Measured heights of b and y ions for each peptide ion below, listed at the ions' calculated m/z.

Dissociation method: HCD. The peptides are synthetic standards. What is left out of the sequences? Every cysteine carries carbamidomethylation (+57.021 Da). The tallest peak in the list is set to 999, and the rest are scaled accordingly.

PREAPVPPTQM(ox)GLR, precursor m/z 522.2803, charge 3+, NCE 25
175.1190	6	y1
227.6241	7	b4²⁺
254.1611	3	b2
276.1505	182	b5²⁺
310.6629	3	y5²⁺
325.6847	46	b6²⁺
345.2245	5	y3
361.1867	2	y6²⁺
374.2110	85	b7²⁺
383.2037	2	b3
409.7131	36	y7²⁺
422.7374	5	b8²⁺
454.2408	56	b4
458.2395	999	y8²⁺
473.2613	3	b9²⁺
492.2599	10	y4
551.2936	20	b5
610.8082	3	b11²⁺
620.3185	17	y5
639.3190	1	b12²⁺
650.3621	732	b6
695.8610	1	b13²⁺
721.3661	21	y6
747.4148	3	b7
818.4189	193	y7
915.4717	87	y8
945.5153	2	b9

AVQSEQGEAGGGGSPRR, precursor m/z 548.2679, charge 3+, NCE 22
171.1128	280	b2
299.1714	164	b3
372.1990	17	y8²⁺
386.2034	35	b4
407.7176	40	y9²⁺
500.7496	161	y11²⁺
515.2460	38	b5
564.7789	225	y12²⁺
629.3002	159	y13²⁺
643.3046	21	b6
672.8162	999	y14²⁺
736.8455	972	y15²⁺

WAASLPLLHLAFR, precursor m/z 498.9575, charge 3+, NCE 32
175.1190	46	y1
258.1237	158	b2
322.1874	173	y2
329.1608	25	b3
378.7294	90	y6²⁺
393.2245	113	y3
435.2714	48	y7²⁺
483.7978	999	y8²⁺
506.3085	216	y4
529.2769	8	b5
540.3398	119	y9²⁺
583.8558	66	y10²⁺
619.3744	153	y11²⁺
626.3297	14	b6
643.3674	371	y5
654.8929	80	y12²⁺
739.4138	7	b7
756.4515	226	y6
869.5356	105	y7
966.5883	729	y8
1079.6724	18	y9
1166.7045	20	y10

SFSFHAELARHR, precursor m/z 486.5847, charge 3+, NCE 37
175.1190	597	y1
235.1077	379	b2
312.1779	115	y2
322.1397	30	b3
326.7037	111	y5²⁺
391.2250	39	y6²⁺
426.7436	417	y7²⁺
495.2730	717	y8²⁺
568.8073	308	y9²⁺
612.3232	999	y10²⁺
652.4001	44	y5
685.8574	44	y11²⁺
781.4427	44	y6
852.4799	158	y7

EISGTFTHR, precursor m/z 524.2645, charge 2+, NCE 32
175.1190	118	y1
243.1339	179	b2
280.6506	21	y4²⁺
312.1779	53	y2
331.1745	32	y5²⁺
359.6852	50	y6²⁺
403.2012	130	y7²⁺
413.2256	148	y3
459.7432	20	y8²⁺
488.2351	6	b5
560.2939	216	y4
661.3416	105	y5
718.3631	232	y6
805.3951	999	y7
873.4101	6	b8
918.4792	16	y8

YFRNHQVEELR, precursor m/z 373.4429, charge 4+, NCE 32
175.1190	979	y1
234.1237	29	b3²⁺
282.8050	13	b6³⁺
288.2030	999	y2
311.1390	18	b2
342.1772	357	y8³⁺
359.6746	370	b5²⁺
417.2456	550	y3
423.7039	670	b6²⁺
443.2337	15	y10³⁺
467.2401	33	b3
473.2381	78	b7²⁺
537.7594	19	b8²⁺
546.2882	313	y4
581.2831	91	b4
645.3566	117	y5
718.3420	462	b5
773.4152	33	y6
846.4006	64	b6

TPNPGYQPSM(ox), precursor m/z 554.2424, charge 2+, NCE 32
166.0532	999	y1
199.1077	120	b2
253.0853	444	y2
313.1506	74	b3
350.1380	730	y3
467.2249	132	b5
478.1966	36	y4
630.2882	270	b6
758.3468	387	b7
795.3342	35	y7

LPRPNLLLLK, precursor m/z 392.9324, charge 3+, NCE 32
147.1128	469	y1
211.1441	12	b2
260.1969	360	y2
289.6741	121	b5²⁺
346.2161	159	b6²⁺
367.2452	26	b3
373.2809	156	y3
402.7581	77	b7²⁺
405.7760	12	y7²⁺
459.3002	13	b8²⁺
483.8266	51	y8²⁺
486.3650	75	y4
532.3530	999	y9²⁺
578.3409	490	b5
599.4490	12	y5
691.4250	548	b6
713.4920	8	y6
804.5090	675	b7
810.5447	62	y7
917.5931	247	b8

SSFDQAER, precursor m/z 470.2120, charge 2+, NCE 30
175.0713	154	b2
175.1190	298	y1
304.1616	84	y2
375.1987	218	y3
383.1799	76	y6²⁺
426.6960	12	y7²⁺
437.1667	20	b4
503.2572	484	y4
618.2842	999	y5
765.3526	519	y6
852.3846	67	y7

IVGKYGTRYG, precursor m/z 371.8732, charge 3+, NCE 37
213.1598	10	b2
239.1026	30	y2
395.2037	24	y3
422.7192	22	y7²⁺
451.2299	33	y8²⁺
496.2514	57	y4
553.2729	544	y5
716.3362	999	y6
844.4312	37	y7
901.4526	145	y8

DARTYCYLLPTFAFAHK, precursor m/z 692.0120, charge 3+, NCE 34
147.1128	70	y1
187.0713	13	b2
284.1717	233	y2
343.1725	17	b3
355.2088	142	y3
360.6950	8	y6²⁺
384.1607	166	b6²⁺
411.2189	13	y7²⁺
444.2201	10	b4
459.7452	369	y8²⁺
465.6924	138	b7²⁺
502.2773	139	y4
516.2873	24	y9²⁺
522.2344	35	b8²⁺
573.3143	130	y5
607.2834	77	b5
720.3828	234	y6
767.3141	393	b6
821.4304	224	y7
918.4832	999	y8
930.3774	738	b7
1031.5673	105	y9
1043.4615	653	b8
1144.6514	14	y10
1156.5455	267	b9

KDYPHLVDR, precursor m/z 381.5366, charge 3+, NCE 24
175.1190	217	y1
244.1292	15	b2
251.6528	55	y4²⁺
290.1459	107	y2
320.1823	298	y5²⁺
321.1557	201	b5²⁺
368.7086	999	y6²⁺
377.6978	38	b6²⁺
389.2143	668	y3
407.1925	47	b3
427.2320	5	b7²⁺
450.2403	196	y7²⁺
484.7455	19	b8²⁺
502.2984	898	y4
504.2453	89	b4
507.7538	701	y8²⁺
639.3573	174	y5
641.3042	115	b5
736.4100	241	y6